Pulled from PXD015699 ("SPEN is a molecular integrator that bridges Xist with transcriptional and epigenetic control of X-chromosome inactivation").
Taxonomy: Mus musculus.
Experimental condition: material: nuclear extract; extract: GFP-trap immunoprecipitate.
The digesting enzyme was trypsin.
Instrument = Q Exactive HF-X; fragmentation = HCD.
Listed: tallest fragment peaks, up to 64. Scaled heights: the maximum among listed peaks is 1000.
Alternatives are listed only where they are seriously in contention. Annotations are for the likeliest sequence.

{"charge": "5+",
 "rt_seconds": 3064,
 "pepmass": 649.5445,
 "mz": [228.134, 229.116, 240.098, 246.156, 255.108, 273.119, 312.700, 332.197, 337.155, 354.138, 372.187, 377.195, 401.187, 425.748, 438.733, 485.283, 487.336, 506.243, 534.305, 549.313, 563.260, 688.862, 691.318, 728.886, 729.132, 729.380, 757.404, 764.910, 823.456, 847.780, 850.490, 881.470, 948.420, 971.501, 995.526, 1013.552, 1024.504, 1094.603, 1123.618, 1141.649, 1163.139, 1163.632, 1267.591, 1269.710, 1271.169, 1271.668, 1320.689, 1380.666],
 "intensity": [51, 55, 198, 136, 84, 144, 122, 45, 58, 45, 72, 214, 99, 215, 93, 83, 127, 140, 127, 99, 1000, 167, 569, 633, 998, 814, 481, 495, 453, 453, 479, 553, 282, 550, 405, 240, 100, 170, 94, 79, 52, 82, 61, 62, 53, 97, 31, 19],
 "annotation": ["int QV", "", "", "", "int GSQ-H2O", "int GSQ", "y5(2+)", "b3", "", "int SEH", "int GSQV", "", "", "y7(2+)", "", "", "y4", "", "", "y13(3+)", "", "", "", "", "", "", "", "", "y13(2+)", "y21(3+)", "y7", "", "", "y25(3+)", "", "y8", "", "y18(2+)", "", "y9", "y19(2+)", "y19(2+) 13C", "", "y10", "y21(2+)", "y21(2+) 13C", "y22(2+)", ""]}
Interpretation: FAIGSQVSEHSIVQDFTKQKYPEHAIRK
Estimated probability: 90%
Mods: none | Molecular formula: C146H227N41O43 | Calculated mass: 3242.6836 Da | Intensity explained: 33% | Bond coverage: 12 of 27 | Protein: DNA replication licensing factor MCM5 (Mcm5, P49718) | Location: 683-710 | Observed mass: 3242.686 Da